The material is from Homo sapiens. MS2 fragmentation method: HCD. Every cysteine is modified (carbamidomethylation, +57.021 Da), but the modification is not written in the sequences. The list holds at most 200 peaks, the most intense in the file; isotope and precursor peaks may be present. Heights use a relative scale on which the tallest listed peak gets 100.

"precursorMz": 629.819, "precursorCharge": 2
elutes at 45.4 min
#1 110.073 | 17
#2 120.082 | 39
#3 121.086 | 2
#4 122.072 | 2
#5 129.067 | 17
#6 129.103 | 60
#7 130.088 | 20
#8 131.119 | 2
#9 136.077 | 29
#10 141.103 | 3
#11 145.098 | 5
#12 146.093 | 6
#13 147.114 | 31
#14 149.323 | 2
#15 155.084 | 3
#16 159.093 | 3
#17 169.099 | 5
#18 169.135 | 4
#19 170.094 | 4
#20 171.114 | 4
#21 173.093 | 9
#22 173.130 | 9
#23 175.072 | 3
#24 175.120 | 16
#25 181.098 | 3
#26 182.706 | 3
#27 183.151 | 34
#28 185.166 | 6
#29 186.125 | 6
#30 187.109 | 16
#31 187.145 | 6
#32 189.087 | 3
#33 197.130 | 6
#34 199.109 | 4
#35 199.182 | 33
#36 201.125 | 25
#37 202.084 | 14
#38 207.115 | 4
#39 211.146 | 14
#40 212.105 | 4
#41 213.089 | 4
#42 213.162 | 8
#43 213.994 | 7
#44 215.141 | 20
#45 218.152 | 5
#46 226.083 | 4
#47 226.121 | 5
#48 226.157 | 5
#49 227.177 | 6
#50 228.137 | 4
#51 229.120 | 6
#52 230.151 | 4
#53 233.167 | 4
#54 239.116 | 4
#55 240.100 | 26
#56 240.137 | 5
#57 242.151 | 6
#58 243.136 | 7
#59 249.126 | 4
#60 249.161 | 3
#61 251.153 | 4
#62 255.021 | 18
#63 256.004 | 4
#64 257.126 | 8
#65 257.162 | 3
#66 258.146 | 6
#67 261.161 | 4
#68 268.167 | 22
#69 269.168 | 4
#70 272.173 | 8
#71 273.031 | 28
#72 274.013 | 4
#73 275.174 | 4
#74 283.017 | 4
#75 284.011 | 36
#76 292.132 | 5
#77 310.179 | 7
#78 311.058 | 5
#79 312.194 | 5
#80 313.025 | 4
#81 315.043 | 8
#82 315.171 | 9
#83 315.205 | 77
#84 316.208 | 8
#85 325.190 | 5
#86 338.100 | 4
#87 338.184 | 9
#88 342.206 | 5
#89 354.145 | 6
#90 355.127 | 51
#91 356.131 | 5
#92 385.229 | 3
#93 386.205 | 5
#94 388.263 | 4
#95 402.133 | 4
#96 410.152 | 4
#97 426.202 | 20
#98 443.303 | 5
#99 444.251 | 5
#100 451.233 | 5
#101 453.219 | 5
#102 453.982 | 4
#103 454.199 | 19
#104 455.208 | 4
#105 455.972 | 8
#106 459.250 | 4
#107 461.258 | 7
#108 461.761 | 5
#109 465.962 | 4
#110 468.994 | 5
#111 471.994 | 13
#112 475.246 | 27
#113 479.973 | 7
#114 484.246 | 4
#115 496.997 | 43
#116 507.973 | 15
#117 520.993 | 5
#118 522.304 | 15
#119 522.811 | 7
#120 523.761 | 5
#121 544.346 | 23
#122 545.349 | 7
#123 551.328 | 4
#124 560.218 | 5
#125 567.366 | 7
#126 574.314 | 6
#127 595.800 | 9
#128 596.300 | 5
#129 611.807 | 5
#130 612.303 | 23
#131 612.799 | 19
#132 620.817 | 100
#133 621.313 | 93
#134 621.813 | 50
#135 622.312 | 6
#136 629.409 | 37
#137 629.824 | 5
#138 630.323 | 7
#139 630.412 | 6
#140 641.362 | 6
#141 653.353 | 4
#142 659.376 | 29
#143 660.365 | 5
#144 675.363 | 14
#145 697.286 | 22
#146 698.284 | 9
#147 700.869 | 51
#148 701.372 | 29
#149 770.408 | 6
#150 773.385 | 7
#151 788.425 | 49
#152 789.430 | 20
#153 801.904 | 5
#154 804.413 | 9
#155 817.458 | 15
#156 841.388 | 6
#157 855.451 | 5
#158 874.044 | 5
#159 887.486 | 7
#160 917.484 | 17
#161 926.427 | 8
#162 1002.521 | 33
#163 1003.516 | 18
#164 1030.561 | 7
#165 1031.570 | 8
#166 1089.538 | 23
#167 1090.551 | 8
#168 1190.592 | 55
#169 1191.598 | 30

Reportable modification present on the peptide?
Nope.

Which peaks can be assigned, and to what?
147.114: y1; 218.152: y2; 315.205: y3; 443.303: y4; 544.346: y5; 659.376: y6; 788.425: y7; 887.486: y8; 444.251: y8(2+); 1002.521: y9; 257.126: b2; 129.103: y1-H2O; 130.088: y1-NH3; 201.125: y2-NH3; 641.362: y6-H2O; 770.408: y7-H2O; 386.205: y7-NH3(2+); 239.116: b2-H2O; 240.100: b2-NH3; 354.145: b3-H2O; 355.127: b3-NH3; 453.219: b4-H2O; 454.199: b4-NH3; 697.286: b6-H2O; 926.427: b8-H2O; 620.817: parent-H2O(2+); 629.824: parent(2+); 316.208: y3+i; 356.131: b3-NH3+i; 545.349: y5+i; 621.313: parent-H2O(2+)+i; 621.813: parent-H2O(2+)+2i; 622.312: parent-H2O(2+)+3i; 630.323: parent(2+)+i; 698.284: b6-H2O+i; 789.430: y7+i; 1003.516: y9+i

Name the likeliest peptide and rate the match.
QQDVEDTKPAK - almost certain, 99%